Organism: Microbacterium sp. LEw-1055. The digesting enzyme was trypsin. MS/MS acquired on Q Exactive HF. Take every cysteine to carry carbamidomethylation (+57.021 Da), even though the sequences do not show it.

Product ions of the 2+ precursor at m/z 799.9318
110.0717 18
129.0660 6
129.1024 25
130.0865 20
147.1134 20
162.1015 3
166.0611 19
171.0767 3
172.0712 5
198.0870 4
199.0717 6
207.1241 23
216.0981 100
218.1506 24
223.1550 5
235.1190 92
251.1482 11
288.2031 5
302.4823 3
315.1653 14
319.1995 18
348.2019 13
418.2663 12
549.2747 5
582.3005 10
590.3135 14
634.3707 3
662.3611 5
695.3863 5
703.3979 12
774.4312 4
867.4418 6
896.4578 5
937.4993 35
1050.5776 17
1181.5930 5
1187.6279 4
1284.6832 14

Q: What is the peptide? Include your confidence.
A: TNVPHIYAIGDVTAK (0.99)

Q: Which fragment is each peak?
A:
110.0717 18 Imm-H
129.0660 6 ?
129.1024 25 y1-H2O
130.0865 20 y1-NH3
147.1134 20 y1
162.1015 3 ?
166.0611 19 ?
171.0767 3 ?
172.0712 5 ?
198.0870 4 b2-H2O
199.0717 6 b2-NH3
207.1241 23 internal PH-CO
216.0981 100 b2
218.1506 24 y2
223.1550 5 internal HI-CO
235.1190 92 internal PH
251.1482 11 internal HI
288.2031 5 ?
302.4823 3 ?
315.1653 14 b3
319.1995 18 y3
348.2019 13 internal PHI
418.2663 12 y4
549.2747 5 b5
582.3005 10 b11-H2O++
590.3135 14 y6
634.3707 3 a6
662.3611 5 b6
695.3863 5 internal PHIYAI
703.3979 12 y7
774.4312 4 y8
867.4418 6 ?
896.4578 5 b8
937.4993 35 y9
1050.5776 17 y10
1181.5930 5 b11
1187.6279 4 y11
1284.6832 14 y12